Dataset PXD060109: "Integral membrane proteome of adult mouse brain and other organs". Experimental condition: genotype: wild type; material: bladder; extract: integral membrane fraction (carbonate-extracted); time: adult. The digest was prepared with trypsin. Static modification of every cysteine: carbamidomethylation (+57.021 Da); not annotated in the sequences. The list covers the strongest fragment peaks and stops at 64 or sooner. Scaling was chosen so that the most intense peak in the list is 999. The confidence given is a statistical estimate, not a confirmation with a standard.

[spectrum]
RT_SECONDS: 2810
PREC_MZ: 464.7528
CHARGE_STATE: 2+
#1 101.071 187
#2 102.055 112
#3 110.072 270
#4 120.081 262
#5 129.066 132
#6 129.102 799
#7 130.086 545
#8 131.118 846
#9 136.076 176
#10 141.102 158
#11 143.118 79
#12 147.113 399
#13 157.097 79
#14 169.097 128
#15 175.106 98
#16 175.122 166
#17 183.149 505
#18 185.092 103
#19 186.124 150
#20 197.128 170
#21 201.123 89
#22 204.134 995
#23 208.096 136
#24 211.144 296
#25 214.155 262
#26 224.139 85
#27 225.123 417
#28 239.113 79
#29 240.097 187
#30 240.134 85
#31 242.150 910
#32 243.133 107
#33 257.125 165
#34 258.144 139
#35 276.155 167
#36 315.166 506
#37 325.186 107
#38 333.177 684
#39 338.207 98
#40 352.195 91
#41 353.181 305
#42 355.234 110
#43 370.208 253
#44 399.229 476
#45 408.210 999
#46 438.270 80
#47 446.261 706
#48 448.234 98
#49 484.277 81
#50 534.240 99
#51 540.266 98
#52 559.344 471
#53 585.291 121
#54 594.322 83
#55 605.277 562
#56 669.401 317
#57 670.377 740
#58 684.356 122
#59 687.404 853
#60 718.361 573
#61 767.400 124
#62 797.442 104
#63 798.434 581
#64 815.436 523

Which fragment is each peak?
147.11: y1 +K, 276.16: y2 +E, 534.24: y4 +EE, 605.28: y5 +A, 718.36: y6 +L, 408.21: y7++ +P, 211.14: b2 +LP, 129.10: y1-H2O, 130.09: y1-NH3, 258.14: y2-H2O, 183.15: a2, 540.27: int PLAEE, 102.06: imm E

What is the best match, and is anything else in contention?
{"LPLAEEEK": "almost certain"}
Probably co-isolated: IQQIIEGK, 2+, precursor 464.78. Ions: 204.13: y2, 242.15: b2, 333.18: y3, 370.21: b3, 446.26: y4, 559.34: y5, 687.40: y6